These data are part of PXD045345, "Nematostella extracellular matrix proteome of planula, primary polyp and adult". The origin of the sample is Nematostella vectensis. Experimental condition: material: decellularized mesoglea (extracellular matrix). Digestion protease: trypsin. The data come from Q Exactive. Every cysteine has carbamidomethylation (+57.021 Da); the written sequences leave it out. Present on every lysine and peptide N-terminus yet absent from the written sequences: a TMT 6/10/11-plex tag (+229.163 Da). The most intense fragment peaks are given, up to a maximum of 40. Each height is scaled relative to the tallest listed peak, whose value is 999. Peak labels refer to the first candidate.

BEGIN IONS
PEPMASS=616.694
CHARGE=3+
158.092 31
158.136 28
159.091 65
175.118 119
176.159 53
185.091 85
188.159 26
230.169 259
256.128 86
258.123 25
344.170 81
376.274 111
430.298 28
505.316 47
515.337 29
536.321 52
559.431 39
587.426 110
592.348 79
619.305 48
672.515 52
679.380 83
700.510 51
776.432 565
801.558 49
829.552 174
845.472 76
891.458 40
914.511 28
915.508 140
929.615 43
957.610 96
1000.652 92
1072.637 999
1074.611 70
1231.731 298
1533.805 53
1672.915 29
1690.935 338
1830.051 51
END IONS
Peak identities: 376.274 is y1, 505.316 is y2, 592.348 is y3, 679.380 is y4, 776.432 is y5, 891.458 is y6, 587.426 is b1, 700.510 is b2, 829.552 is b3, 957.610 is b4, 1072.637 is b5, 559.431 is a1, 672.515 is a2, 801.558 is a3, 929.615 is a4, 185.091 is internal PS, 230.169 is intact tag
Leading candidate: KIEQDPSSEK
Assignment confidence: almost certain, 99%
Modifications: only the fixed ones; Molecular formula: C72[13C]12H141N16[15N]3O26; Calculated mass: 1847.0609 Da; Share of listed intensity explained: 61%; Backbone bonds with an ion: 9 of 9; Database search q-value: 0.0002; Neutral mass: 1847.060 Da